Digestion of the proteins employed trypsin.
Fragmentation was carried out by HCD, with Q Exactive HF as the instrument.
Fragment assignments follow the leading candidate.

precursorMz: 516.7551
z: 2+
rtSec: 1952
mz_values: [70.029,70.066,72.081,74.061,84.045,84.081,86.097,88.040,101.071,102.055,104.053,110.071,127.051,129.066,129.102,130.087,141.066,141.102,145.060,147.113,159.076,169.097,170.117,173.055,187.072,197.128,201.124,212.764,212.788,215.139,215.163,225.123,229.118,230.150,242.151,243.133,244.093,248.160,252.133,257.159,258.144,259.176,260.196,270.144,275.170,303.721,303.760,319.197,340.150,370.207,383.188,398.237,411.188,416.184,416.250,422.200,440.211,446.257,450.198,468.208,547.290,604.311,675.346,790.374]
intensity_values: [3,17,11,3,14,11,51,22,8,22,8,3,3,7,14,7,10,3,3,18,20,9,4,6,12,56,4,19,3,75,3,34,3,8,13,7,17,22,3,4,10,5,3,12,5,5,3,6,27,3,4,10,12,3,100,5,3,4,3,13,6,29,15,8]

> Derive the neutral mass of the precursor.
Subtract 1.00728 from the m/z and multiply the result by 2: 1031.496 Da.

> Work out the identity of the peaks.
416.250: y4
215.139: a2
86.097: L/I immonium
225.123: b2-H2O
604.311: y6
340.150: b3-H2O
102.055: a1
88.040: D immonium
248.160: y2
159.076: internal-DA-CO
147.113: y1
70.066: P immonium
244.093: internal-DAG
675.346: y7
84.045: E-H2O immonium
129.102: y1-H2O
468.208: b5-H2O
270.144: internal-PAT
187.072: internal-DA
411.188: b4-H2O
84.081: K-NH3 immonium
398.237: y4-H2O
169.097: internal-PA
104.053: M immonium
101.071: internal-AG-CO
790.374: y8
230.150: y2-H2O
129.066: internal-AG
130.087: y1-NH3
243.133: b2
319.197: y3
547.290: y5
201.124: internal-LD-CO
229.118: internal-LD
74.061: T immonium
252.133: internal-PAT-H2O
141.102: internal-PA-CO

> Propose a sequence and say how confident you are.
ELDAGMPATK
Certainty: 99%

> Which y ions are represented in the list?
y1, y2, y3, y4, y5, y6, y7 and y8.

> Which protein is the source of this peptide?
DNA-directed RNA polymerase subunit omega (rpoZ, A0A3F3HFP7), residues 30 to 39.

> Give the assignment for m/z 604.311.
The m/z 604.311 peak is y6, meaning the last 6 residues (GMPATK), charge 1+.

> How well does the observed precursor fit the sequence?
Calculated m/z: 516.7551; error: -0.1 ppm.